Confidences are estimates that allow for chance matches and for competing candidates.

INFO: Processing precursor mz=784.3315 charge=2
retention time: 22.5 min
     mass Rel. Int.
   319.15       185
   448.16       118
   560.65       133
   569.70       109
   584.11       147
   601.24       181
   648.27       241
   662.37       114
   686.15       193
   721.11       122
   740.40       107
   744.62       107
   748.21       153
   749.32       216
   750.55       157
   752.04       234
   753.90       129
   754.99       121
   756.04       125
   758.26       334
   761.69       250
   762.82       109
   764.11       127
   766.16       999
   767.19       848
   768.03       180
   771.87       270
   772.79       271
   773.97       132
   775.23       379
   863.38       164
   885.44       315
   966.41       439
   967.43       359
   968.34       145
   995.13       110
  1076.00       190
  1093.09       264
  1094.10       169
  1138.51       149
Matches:
1. EDDAC(+57.02)NSQSLETAK (strong)
Modified residues: carbamidomethylation on C5 | Calculated monoisotopic mass: 1566.6468 Da | Mass error: +1.1 ppm | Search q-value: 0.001 | Observed mass: 1566.648 Da | Order not shown by the fragments: E1-D2, D3-N6, S7-Q8, S9-L10, T12-K14
Ion assignments:
- 319.15: y3
- 448.16: y4
- 648.27: y6
- 863.38: y8
- 662.37: y12++
- 775.23: precursor-H2O++

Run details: enzyme=trypsin. Spectra were acquired by CID fragmentation. Low-resolution MS/MS; allow 0.5 m/z on fragment masses.